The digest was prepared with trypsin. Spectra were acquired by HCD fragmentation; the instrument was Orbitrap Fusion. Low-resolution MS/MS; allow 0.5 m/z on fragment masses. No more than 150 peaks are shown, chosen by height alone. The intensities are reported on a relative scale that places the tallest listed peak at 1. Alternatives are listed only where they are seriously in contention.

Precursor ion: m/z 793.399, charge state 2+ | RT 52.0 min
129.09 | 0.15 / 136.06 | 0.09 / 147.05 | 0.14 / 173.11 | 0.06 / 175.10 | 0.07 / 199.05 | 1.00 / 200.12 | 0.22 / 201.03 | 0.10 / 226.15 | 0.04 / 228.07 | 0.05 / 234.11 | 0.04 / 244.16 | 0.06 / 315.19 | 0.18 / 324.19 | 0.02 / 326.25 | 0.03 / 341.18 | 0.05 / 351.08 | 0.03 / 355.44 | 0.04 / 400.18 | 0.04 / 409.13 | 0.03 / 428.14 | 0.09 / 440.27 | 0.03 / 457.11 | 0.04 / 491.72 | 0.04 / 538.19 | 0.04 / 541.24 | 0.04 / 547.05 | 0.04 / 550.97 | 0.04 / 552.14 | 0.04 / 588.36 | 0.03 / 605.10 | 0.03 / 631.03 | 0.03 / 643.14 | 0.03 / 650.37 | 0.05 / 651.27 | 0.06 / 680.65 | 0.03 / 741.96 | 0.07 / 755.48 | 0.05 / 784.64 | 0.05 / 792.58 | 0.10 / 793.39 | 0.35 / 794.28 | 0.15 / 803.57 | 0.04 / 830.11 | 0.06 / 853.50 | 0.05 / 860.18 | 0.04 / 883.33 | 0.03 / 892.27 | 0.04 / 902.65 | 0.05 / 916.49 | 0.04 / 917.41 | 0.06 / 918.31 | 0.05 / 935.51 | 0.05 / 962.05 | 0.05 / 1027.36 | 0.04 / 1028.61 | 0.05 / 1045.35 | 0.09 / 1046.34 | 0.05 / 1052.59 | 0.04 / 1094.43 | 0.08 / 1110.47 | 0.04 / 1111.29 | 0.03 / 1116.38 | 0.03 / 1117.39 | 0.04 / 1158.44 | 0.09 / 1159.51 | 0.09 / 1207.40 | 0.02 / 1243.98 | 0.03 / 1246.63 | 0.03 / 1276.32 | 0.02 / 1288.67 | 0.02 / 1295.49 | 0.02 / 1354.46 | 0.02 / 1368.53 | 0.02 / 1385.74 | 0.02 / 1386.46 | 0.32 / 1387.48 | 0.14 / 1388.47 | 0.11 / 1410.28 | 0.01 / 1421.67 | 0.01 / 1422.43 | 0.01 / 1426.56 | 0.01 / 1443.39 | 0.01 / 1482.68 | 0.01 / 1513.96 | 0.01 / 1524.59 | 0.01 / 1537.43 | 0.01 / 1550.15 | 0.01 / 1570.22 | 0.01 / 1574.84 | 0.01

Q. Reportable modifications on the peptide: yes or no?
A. Yes, as follows: oxidation on M10.

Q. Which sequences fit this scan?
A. SLNILQSTNM[+15.9949]AYSK 99%

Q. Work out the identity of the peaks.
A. 147.05 y1, 234.11 y2, 917.41 y8, 1045.35 y9, 1158.44 y10, 201.03 b2, 315.19 b3, 428.14 b4, 541.24 b5, 129.09 y1-H2O, 1027.36 y9-H2O, 1368.53 y12-NH3, 651.27 b6-H2O, 1421.67 b13-H2O, 173.11 a2, 400.18 a4, 136.06 imm Y, 1046.34 y9 isotope